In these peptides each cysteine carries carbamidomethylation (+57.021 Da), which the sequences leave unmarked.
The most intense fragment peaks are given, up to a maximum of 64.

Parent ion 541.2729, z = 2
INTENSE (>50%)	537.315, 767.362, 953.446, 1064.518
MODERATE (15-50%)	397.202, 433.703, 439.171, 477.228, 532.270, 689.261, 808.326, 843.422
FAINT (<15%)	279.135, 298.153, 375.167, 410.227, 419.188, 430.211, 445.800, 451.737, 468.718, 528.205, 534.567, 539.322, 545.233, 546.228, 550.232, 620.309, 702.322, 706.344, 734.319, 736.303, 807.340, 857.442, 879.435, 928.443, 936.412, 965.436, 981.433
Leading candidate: KWDDYRAK, almost certain, 98%
Modifications: none
Formula: C49H72N14O14
Calculated mass: 1080.5352 Da
Bonds covered: 4 of 7
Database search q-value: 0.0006
Protein's organism: Caulobacter vibrioides
Precursor neutral mass: 1080.531 Da
Labelled peaks: b2-NH3 at 298.153; b3 at 430.211; y7-NH3(2+) at 468.718; y7(2+) at 477.228; b4-NH3 at 528.205; prec-H2O(2+) at 532.270; y4 at 537.315; b4 at 545.233; y6 at 767.362; y7-NH3 at 936.412; y7 at 953.446

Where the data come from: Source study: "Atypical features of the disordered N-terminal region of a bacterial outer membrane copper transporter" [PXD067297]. Derived from Caulobacter vibrioides NA1000. Sample details: strain: NA1000; medium: PYE. Digested with trypsin. Instrument used: timsTOF Pro.